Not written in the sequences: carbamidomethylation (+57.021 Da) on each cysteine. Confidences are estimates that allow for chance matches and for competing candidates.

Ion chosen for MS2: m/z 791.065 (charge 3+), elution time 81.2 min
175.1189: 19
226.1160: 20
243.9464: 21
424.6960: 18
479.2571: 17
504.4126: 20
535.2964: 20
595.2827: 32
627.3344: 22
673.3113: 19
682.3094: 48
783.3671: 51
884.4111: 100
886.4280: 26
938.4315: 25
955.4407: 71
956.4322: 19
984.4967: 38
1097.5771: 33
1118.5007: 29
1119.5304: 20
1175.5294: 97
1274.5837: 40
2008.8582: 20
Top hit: DKEDKGTPIIVGYATTSGFSER, probability 0.99
Mods: none
Formula: C103H163N27O37
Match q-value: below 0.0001
Organism: Bacillus atrophaeus
Precursor neutral mass: 2370.173 Da
Stretches of unproven order: D1-G6, T7-I9, G18-E21
Annotation: 175.1189 (y1) | 226.1160 (b2-H2O) | 595.2827 (y5) | 627.3344 (b12++) | 673.3113 (b6) | 682.3094 (y6) | 783.3671 (y7) | 884.4111 (y8) | 938.4315 (y9-NH3) | 955.4407 (y9) | 984.4967 (b9) | 1097.5771 (b10) | 1118.5007 (y10) | 1175.5294 (y11) | 1274.5837 (y12)

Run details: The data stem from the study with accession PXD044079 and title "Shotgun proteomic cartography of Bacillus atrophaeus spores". Source species: Bacillus atrophaeus ATCC 9372. Sample details: strain: ATCC 9372; material: spores; extract: SDS-PAGE single band, trypsin digest. Digestion protease: trypsin. Instrument used: Q Exactive HF.